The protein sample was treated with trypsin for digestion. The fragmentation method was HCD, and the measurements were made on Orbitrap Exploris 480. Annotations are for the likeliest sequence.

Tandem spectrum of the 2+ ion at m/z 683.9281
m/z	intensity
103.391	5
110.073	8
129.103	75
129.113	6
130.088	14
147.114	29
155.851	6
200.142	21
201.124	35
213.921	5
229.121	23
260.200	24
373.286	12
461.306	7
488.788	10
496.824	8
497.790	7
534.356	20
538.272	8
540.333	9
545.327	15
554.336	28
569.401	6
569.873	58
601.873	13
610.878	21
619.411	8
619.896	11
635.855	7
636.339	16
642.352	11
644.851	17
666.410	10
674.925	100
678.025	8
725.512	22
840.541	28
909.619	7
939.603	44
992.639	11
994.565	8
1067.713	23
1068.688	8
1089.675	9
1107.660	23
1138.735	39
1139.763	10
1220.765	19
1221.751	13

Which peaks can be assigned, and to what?
y1 147.114; y2 260.200; y3 373.286; y5 569.401; y6 725.512; y7 840.541; y8 939.603; y9 1067.713; y9^2 534.356; y10 1138.735; y10^2 569.873; y11^2 619.411; b2 229.121; b6 642.352; b9 994.565; b9^2 497.790; b10 1107.660; b10^2 554.336; b11^2 610.878; y1-H2O 129.103; y1-NH3 130.088; y8-H2O^2 461.306; y11-NH3 1220.765; b9-H2O^2 488.788; b10-H2O^2 545.327; b11-H2O^2 601.873; a2 201.124; precursor-H2O^2 674.925; int(AK) 200.142

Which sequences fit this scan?
EVAKVDRPVLLK (prob. 99%)

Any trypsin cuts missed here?
1, after K4.